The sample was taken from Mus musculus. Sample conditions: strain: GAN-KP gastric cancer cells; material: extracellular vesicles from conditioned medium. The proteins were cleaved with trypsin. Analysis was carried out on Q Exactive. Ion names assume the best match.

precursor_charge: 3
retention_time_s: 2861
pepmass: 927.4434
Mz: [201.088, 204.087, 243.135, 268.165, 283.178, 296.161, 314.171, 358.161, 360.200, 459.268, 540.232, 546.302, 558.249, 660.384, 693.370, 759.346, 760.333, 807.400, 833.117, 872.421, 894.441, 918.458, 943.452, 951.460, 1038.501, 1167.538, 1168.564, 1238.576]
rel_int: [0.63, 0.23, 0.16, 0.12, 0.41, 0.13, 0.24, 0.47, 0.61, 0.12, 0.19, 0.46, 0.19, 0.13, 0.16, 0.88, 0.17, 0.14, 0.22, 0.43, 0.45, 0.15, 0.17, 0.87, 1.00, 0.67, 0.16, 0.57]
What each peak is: 360.200 y3+ +GQR, 459.268 y4+ +V, 546.302 y5+ +S, 693.370 y6+ +F, 807.400 y7+ +N, 894.441 y8+ +S, 951.460 y9+ +G, 1038.501 y10+ +S, 1167.538 y11+ +E, 1238.576 y12+ +A, 201.088 b2+ +EA, 314.171 b3+ +I, 558.249 b5+ +ED, 296.161 b3-H2O+, 540.232 b5-H2O+, 243.135 int. IE, 268.165 int. LPG, 283.178 int. PGK, 358.161 int. IED
Peptide call: EAIEDLPGKMDTELAESGSNFSVGQR (99%)
Theoretical neutral mass: 2779.2971 Da; Bonds covered: 13 of 25; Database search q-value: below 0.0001; Source protein: ATP-binding cassette sub-family C member 4 (Abcc4, E9Q236); Residues: 1157-1182; Neutral mass: 2779.308 Da